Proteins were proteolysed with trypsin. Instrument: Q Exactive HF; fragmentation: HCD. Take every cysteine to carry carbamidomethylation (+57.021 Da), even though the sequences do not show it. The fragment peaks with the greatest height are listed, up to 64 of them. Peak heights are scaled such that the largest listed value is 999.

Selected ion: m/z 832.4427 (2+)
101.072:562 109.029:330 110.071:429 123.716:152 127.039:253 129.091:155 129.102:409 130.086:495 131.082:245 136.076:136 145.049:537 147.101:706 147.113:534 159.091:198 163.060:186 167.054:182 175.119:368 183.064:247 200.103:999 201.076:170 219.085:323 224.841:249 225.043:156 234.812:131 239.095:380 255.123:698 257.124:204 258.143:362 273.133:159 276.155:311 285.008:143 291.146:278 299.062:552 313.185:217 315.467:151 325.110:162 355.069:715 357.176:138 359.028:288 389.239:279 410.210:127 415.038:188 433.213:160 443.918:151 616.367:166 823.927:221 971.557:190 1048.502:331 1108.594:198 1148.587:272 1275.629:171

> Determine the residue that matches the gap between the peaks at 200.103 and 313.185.
Between the peaks lies a gap of 113.082, matching leucine or isoleucine (L/I), for which the residue mass is 113.084.

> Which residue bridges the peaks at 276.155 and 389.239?
That is a gap of 113.084, so it matches leucine or isoleucine (L/I) (residue mass 113.084).

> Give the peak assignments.
200.103 = b2; 101.072 = Q immonium; 147.113 = y1; 130.086 = y1-17; 110.071 = H immonium; 129.102 = y1-18; 258.143 = y2-18; 1048.502 = b9; 276.155 = y2; 389.239 = y3; 823.927 = parent-17^2; 313.185 = b3; 1108.594 = y9; 971.557 = y8; 1275.629 = b11; 616.367 = y5; 357.176 = internal LQD

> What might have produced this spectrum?
AQLQDHNLQVQLEK
Confidence in the match: 99%

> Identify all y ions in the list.
y1, y2, y3, y5, y8 and y9.

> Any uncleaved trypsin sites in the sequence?
Zero missed sites.